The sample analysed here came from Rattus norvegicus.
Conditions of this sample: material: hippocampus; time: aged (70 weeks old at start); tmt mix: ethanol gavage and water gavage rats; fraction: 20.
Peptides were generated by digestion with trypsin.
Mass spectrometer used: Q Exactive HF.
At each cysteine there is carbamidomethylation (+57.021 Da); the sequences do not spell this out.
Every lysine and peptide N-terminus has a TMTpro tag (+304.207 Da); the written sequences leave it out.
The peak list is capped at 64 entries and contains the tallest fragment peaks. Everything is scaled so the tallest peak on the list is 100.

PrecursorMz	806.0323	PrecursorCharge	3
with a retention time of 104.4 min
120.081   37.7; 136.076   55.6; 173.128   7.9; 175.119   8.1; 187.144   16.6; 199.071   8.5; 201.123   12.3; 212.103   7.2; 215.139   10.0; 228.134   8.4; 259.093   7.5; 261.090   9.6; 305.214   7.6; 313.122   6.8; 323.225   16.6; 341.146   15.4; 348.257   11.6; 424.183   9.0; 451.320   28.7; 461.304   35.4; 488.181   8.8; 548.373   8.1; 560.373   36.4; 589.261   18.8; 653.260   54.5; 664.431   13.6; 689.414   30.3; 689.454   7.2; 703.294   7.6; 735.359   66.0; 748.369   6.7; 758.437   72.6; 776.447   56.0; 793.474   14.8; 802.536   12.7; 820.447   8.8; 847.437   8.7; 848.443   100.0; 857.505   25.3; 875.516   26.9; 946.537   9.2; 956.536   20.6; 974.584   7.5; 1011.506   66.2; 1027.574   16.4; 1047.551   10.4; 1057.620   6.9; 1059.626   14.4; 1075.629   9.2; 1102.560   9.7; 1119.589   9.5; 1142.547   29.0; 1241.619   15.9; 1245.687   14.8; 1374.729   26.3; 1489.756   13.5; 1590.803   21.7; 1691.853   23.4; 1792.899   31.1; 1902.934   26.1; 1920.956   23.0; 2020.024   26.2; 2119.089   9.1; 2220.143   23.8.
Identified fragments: 120.081 -> immonium F; 136.076 -> immonium Y; 212.103 -> int. PGG; 305.214 -> intact tag; 313.122 -> y2; 341.146 -> int. PGGE; 488.181 -> int. PGGEM[Oxidation]; 589.261 -> y6-CH4SO; 653.260 -> y6; 735.359 -> b4; 820.447 -> a5; 848.443 -> b5; 1011.506 -> b6; 1142.547 -> b7; 1241.619 -> b8
ID: DNSNLYMVMEYVPGGEM[Oxidation]F
Confidence: 85%
Lower-ranked matches: DNSNLYMVMEYVP[Oxidation]GGEMF (confidence 5%)
Formula: C100[13C]7H159N21[15N]2O34S3
Precursor mass error: -0.3 ppm
Explained intensity: 36%
Bonds covered: 7 of 17